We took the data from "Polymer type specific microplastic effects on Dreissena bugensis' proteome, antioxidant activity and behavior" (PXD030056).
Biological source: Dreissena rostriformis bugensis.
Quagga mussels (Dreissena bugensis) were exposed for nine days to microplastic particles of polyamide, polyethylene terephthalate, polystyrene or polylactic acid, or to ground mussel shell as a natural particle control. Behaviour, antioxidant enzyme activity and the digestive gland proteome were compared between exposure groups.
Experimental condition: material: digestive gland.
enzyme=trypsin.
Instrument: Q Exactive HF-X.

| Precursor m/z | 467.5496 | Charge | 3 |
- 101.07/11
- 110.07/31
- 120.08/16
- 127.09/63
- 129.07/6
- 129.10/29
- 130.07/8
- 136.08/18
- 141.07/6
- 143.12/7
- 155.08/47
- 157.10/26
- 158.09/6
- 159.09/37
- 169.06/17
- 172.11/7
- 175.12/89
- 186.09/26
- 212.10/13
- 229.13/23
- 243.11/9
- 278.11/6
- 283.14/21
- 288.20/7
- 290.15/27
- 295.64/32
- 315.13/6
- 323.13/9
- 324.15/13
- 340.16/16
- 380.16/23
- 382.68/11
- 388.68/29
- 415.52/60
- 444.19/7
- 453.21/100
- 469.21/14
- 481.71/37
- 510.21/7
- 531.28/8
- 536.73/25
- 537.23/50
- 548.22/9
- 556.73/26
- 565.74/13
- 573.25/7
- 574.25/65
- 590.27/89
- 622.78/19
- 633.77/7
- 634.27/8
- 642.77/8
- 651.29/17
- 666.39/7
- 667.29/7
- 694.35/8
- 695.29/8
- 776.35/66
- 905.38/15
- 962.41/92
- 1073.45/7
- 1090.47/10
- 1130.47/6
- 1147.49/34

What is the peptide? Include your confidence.
VGPGQGEWHYDR
Match confidence: 99%

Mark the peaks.
* 175.12 = y1
* 290.15 = y2
* 453.21 = y3
* 590.27 = y4
* 295.64 = y4^2
* 776.35 = y5
* 388.68 = y5^2
* 905.38 = y6
* 962.41 = y7
* 481.71 = y7^2
* 1090.47 = y8
* 1147.49 = y9
* 574.25 = y9^2
* 622.78 = y10^2
* 415.52 = y10^3
* 651.29 = y11^2
* 157.10 = b2
* 158.09 = y1-NH3
* 573.25 = y4-NH3
* 380.16 = y5-NH3^2
* 444.19 = y6-H2O^2
* 1073.45 = y8-NH3
* 536.73 = y8-H2O^2
* 537.23 = y8-NH3^2
* 1130.47 = y9-NH3
* 565.74 = y9-NH3^2
* 642.77 = y11-NH3^2
* 129.10 = a2
* 127.09 = GP-CO internal
* 155.08 = GP internal
* 186.09 = GQ internal
* 212.10 = GPG internal
* 243.11 = GQG internal
* 283.14 = PGQ internal
* 315.13 = QGE internal
* 324.15 = WH internal
* 340.16 = GPGQ internal
* 469.21 = PGQGE internal
* 510.21 = GEWH internal
* 101.07 = immonium Q
* 110.07 = immonium H
* 136.08 = immonium Y
* 159.09 = immonium W